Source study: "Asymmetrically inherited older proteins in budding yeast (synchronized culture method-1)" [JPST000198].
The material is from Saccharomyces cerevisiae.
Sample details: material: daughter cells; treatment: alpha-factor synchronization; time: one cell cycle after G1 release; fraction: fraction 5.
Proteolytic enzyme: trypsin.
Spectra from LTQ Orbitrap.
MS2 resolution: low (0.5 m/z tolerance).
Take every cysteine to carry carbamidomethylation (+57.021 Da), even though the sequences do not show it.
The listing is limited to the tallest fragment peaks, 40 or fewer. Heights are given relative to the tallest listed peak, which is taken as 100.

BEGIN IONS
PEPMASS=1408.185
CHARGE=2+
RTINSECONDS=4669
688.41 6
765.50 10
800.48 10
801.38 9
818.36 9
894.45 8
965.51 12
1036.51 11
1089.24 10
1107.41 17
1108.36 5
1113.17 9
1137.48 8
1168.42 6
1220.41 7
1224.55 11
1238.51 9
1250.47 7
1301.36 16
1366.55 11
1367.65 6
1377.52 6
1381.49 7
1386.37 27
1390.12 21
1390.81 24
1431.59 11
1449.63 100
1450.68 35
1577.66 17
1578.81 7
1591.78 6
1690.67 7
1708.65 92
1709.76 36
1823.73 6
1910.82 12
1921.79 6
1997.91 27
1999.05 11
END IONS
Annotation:
765.50	y7
894.45	y8
965.51	y9
1036.51	y10
1137.48	y11
1224.55	y12
1449.63	y14
1577.66	y15
1708.65	y16
1823.73	y17
1910.82	y18
1997.91	y19
1113.17	y21++
1250.47	y23++
1301.36	y24++
818.36	b7
1107.41	b10
1238.51	b11
1366.55	b12
1591.78	b14
1921.79	b18
1431.59	y14-H2O
1690.67	y16-H2O
688.41	b6-NH3
800.48	b7-H2O
1220.41	b11-H2O
1108.36	b10 isotope
1367.65	b12 isotope
1450.68	y14 isotope
1578.81	y15 isotope
1709.76	y16 isotope
1999.05	y19 isotope
Candidate: TLTFQNISSDMKPQSTAAETSISTEK
Conf.: 0.99
PTMs: none | Formula: C118H195N31O46S | Calculated mass: 2814.3593 Da | Backbone bonds with an ion: 15 of 25 | Protein: Nucleoporin NUP82 (NUP82, P40368) | Species: Saccharomyces cerevisiae